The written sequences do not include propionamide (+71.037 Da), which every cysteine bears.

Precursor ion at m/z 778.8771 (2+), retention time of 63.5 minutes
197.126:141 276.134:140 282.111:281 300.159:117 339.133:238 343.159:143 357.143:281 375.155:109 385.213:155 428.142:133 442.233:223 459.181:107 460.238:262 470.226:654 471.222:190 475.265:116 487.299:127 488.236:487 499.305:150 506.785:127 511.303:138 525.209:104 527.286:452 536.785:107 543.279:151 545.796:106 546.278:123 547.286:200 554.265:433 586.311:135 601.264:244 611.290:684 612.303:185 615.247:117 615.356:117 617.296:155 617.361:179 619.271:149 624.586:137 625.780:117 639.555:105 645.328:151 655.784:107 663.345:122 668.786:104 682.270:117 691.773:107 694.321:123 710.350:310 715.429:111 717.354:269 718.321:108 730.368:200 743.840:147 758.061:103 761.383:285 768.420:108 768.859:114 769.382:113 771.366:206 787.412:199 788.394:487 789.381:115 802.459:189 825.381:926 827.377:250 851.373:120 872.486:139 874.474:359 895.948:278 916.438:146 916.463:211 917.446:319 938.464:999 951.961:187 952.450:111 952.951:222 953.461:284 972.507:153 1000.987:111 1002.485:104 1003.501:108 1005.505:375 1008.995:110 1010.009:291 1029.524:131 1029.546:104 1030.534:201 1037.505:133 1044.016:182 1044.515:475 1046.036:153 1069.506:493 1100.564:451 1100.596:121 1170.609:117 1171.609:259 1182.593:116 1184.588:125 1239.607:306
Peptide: ETSGLMLDVGPYM(+15.99)K [99%]
Molecular formula: C67H109N15O23S2
Calculated mass: 1555.7262 Da
Mass error: +8.6 ppm
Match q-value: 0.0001
Source protein: Phospholysine phosphohistidine inorganic pyrophosphate phosphatase (LHPP, Q9H008)
Observed mass: 1555.740 Da
Peak labels:
m/z 554.265: y4
m/z 611.290: y5
m/z 710.350: y6
m/z 825.381: y7
m/z 938.464: y8
m/z 1069.506: y9
m/z 1182.593: y10
m/z 1239.607: y11
m/z 375.155: b4
m/z 488.236: b5
m/z 619.271: b6
m/z 547.286: y5-CH4SO
m/z 761.383: y7-CH4SO
m/z 874.474: y8-CH4SO
m/z 1005.505: y9-CH4SO
m/z 357.143: b4-H2O
m/z 470.226: b5-H2O
m/z 601.264: b6-H2O
m/z 460.238: a5

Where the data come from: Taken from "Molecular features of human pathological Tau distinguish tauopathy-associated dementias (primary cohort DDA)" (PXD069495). The sample material stems from Homo sapiens. The sample: material: cerebral cortex; clinical group: Alzheimer disease; extract: sarkosyl-insoluble fraction. Proteolysis was carried out with trypsin. Spectra were acquired on timsTOF Pro.